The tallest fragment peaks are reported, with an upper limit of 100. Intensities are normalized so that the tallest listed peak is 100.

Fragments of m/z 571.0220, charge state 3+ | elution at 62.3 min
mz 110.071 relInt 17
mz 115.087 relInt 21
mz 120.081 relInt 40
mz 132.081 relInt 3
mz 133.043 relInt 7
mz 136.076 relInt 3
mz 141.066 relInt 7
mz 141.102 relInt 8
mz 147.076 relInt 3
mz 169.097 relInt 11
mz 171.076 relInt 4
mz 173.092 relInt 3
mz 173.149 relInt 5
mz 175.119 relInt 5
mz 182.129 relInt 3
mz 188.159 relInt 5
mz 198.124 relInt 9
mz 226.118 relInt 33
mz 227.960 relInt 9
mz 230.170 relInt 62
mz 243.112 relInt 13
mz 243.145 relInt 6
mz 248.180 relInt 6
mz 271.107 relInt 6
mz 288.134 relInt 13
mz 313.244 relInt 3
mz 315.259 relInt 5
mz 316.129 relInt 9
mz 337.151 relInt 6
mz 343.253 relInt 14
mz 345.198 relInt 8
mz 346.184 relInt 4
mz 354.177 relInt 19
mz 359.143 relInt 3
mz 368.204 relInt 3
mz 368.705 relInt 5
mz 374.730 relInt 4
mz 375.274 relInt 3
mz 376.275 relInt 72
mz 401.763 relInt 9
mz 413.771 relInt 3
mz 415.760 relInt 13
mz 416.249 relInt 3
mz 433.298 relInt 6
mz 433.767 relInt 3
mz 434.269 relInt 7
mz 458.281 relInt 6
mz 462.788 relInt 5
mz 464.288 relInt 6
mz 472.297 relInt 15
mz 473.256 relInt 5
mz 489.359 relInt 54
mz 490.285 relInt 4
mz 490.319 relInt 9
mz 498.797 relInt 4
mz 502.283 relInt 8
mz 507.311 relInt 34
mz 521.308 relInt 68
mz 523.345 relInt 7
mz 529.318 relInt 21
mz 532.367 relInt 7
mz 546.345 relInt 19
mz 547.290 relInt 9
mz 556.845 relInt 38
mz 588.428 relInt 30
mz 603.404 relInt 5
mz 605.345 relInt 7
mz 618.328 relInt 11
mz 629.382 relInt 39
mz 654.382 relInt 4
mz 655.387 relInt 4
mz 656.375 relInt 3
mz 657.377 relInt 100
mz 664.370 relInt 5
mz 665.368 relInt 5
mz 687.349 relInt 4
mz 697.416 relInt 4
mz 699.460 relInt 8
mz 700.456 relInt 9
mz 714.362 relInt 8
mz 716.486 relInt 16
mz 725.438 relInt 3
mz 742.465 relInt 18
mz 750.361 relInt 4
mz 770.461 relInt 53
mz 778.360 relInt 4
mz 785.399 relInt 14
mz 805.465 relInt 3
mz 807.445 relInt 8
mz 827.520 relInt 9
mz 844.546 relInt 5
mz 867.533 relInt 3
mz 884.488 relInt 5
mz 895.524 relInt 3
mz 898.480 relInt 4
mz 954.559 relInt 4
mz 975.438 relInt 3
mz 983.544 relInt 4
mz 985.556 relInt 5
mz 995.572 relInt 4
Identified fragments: 230.170: tag ion, 315.259: a1, 343.253: b1, 354.177: int. PQQ, 376.275: y1, 462.788: y6-NH3++, 472.297: b2, 489.359: y2, 529.318: b3, 588.428: y3, 629.382: a4, 657.377: b4, 699.460: y4-NH3, 716.486: y4, 742.465: a5, 770.461: b5, 827.520: y5-NH3, 844.546: y5, 995.572: b7
Leading candidate: [TMT6plex]-IEGQLPQQVIK[TMT6plex]
Confidence in the match: 0.99
Other contenders: none
PTMs: a TMT 6/10/11-plex tag on the N-terminus and a TMT 6/10/11-plex tag on K11 | Elemental formula: C72[13C]8H137N17[15N]2O21 | Calculated monoisotopic mass: 1710.0446 Da | Precursor mass error: -0.2 ppm | Bond coverage: 10 of 10 | From protein: Splicing factor SRp54 (Srp54, O61646) | Taxon: Drosophila melanogaster | Measured neutral mass: 1710.044 Da

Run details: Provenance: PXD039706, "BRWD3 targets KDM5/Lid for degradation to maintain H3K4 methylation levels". This one is from Drosophila melanogaster. The sample: material: embryos; time: 18-24 h after egg laying; extract: anti-HA immunoprecipitation; mixed conditions: BRWD3-HA IP and Oregon-R control IP, 3 replicates each. Digestion was done with trypsin. Spectra from Orbitrap Fusion, fragmentation method HCD.